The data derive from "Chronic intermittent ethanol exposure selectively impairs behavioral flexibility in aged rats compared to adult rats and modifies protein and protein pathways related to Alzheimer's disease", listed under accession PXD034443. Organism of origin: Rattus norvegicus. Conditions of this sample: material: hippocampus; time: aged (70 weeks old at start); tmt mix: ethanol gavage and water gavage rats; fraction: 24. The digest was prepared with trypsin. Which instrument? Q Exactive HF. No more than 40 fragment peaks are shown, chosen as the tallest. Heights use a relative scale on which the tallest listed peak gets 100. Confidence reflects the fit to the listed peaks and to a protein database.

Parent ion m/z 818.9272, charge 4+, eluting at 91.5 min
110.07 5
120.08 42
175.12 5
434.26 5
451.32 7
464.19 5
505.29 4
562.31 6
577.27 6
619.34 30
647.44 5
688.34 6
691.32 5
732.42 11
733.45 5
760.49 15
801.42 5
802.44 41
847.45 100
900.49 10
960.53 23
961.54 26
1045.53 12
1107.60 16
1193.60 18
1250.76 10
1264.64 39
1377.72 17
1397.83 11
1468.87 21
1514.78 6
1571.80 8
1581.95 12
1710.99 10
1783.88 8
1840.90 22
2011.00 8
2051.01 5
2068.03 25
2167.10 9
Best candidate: [TMTpro]-EAGGIDLFVGGIGPDGHIAFNEPGSSLVSR (confidence 0.90)
Molecular formula: C139[13C]7H227N37[15N]2O46
Error: -0.0 ppm
Share of listed intensity explained: 52%
Bond coverage: 11 of 29
Protein: Glucosamine-6-phosphate isomerase (Gnpda2, F7FL82)
Species: Rattus norvegicus
Neutral mass: 3271.680 Da
Residues the ladder does not order: V9-F20, N21-E22, P23-S29
Labelled peaks:
110.07 5 imm(H)
120.08 42 imm(F)
175.12 5 y1
434.26 5 b1
451.32 7 none
464.19 5 none
505.29 4 b2
562.31 6 b3
577.27 6 none
619.34 30 b4
647.44 5 none
688.34 6 none
691.32 5 none
732.42 11 b5
733.45 5 none
760.49 15 none
801.42 5 none
802.44 41 y8
847.45 100 b6
900.49 10 none
960.53 23 b7
961.54 26 b7 M+1
1045.53 12 y10
1107.60 16 b8
1193.60 18 none
1250.76 10 none
1264.64 39 none
1377.72 17 none
1397.83 11 none
1468.87 21 none
1514.78 6 none
1571.80 8 none
1581.95 12 none
1710.99 10 none
1783.88 8 none
1840.90 22 none
2011.00 8 none
2051.01 5 none
2068.03 25 none
2167.10 9 none